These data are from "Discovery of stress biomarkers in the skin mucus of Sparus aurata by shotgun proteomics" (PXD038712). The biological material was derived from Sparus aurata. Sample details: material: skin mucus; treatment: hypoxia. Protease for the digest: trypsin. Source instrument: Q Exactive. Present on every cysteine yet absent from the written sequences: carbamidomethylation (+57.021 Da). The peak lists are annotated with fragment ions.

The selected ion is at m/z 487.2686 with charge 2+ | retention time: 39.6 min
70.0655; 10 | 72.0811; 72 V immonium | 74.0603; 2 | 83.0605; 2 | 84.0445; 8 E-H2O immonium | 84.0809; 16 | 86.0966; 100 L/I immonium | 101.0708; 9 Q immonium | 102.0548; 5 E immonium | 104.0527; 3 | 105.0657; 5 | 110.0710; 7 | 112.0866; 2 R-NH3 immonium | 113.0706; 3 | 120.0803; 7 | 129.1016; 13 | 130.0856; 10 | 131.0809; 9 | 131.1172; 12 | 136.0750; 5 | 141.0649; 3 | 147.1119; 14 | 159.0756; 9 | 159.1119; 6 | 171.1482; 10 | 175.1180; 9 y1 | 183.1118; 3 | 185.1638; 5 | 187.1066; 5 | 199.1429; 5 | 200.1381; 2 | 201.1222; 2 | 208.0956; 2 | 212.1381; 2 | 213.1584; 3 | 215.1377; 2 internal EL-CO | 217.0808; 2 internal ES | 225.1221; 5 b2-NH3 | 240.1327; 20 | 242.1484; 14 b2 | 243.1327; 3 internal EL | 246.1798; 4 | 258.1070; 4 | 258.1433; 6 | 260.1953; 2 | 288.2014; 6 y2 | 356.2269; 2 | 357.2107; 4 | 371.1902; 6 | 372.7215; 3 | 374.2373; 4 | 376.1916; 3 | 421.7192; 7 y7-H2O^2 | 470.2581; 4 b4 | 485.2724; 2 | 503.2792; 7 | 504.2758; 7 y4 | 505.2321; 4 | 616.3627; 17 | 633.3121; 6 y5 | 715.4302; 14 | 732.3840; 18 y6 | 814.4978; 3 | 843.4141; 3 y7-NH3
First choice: IQVESELR
Chance of being right: 90%
Other contenders: IQLDSELR (prob. 10%)
PTMs: none
Formula: C41H72N12O15
Monoisotopic mass: 972.5240 Da
Explained intensity: 50%
Bonds covered: 5 of 7
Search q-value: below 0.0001
Source protein: Envoplakin-like (LOC115575925, A0A671U1Y1)
Location: 1416-1423
Species: Sparus aurata
Neutral mass: 972.523 Da
Order not fixed by the main ion series: I1-Q2, S5-E6